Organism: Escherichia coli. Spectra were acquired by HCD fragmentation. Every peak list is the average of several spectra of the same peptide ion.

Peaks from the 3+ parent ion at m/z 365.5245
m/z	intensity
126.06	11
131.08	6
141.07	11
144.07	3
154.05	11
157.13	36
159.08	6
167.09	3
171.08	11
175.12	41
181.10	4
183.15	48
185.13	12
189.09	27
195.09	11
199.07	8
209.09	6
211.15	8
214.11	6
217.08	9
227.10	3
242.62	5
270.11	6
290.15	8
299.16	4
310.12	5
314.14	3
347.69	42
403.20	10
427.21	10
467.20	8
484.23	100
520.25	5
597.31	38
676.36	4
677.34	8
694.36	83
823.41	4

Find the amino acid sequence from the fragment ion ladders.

In neutral form, the 3+ precursor at m/z 365.5245 has a mass of 1093.552 Da.

y ladder from the C-terminus, baseline water + proton = 19.018:
y1 175.12: +156.10 = R
y2 290.15: +115.03 = D
y3 427.21: +137.06 = H
y4 484.23: +57.02 = G
y5 597.31: +113.08 = L/I
y6 694.36: +97.05 = P
y7 823.41: +129.05 = E
Subtract the last y ion from the whole peptide (MH+): 271.15 = a stretch of undetermined residues

Together the steps give [271.15]EPLGHDR, with each open stretch written as its mass. Read L as L or I.

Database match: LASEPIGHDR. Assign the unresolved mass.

LAS weighs 271.153, for the gap of 271.15.
Calculated mass 1093.552 Da; observed 1093.552 Da.

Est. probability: 0.99
What each peak is:
mz,ion
131.08,internal-AS-28
141.07,internal-AS-18
157.13,a2
159.08,internal-AS
167.09,internal-GH-28
175.12,y1
183.15,internal-PI-28
185.13,b2
189.09,internal-SE-28
195.09,internal-GH
199.07,internal-SE-18
209.09,internal-EP-18
211.15,internal-PI
214.11,y3^2
217.08,internal-SE
227.10,internal-EP
242.62,y4^2
290.15,y2
299.16,y5^2
310.12,internal-GHD
314.14,internal-SEP
347.69,y6^2
427.21,y3
467.20,y4-17
484.23,y4
520.25,internal-PIGHD
597.31,y5
676.36,y6-18
677.34,y6-17
694.36,y6
823.41,y7